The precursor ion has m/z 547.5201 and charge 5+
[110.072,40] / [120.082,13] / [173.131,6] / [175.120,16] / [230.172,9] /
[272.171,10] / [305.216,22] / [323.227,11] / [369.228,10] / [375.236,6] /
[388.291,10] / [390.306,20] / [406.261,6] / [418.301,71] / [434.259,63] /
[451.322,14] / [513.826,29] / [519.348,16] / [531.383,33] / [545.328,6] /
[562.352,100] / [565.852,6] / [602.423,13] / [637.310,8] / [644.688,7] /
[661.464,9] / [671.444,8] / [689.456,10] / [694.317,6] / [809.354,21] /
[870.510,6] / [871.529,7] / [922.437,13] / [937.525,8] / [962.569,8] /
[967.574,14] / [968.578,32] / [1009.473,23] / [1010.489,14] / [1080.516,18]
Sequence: (+304.21)-ILASLGDRLHDDPPQK(+304.21)PPR
Probability: 99%
Modifications: a TMTpro tag on the N-terminus and a TMTpro tag on K16
Elemental formula: C109[13C]14H203N31[15N]4O34
Calculated mass: 2732.5583 Da
Error: +2.1 ppm
Explained intensity: 55%
Source protein: Ankyrin repeat and sterile alpha motif domain-containing protein 1B (Anks1b, Q8BIZ1)
Location: 938-956
Precursor neutral mass: 2732.564 Da
Peak assignments: 175.120 [y1]; 272.171 [y2]; 369.228 [y3]; 513.826 [y6(2+)]; 562.352 [y7(2+)]; 375.236 [y7(3+)]; 644.688 [y14(3+)]; 418.301 [b1]; 531.383 [b2]; 602.423 [b3]; 689.456 [b4]; 565.852 [b8(2+)]; 671.444 [b4-18]; 390.306 [a1]; 661.464 [a4]; 110.072 [Imm-H]; 305.216 [intact tag]

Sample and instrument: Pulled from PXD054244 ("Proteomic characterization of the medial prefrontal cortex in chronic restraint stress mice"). Derived from Mus musculus. Sample details: material: medial prefrontal cortex. Proteins were digested with trypsin. Acquisition was done on Orbitrap Fusion Lumos.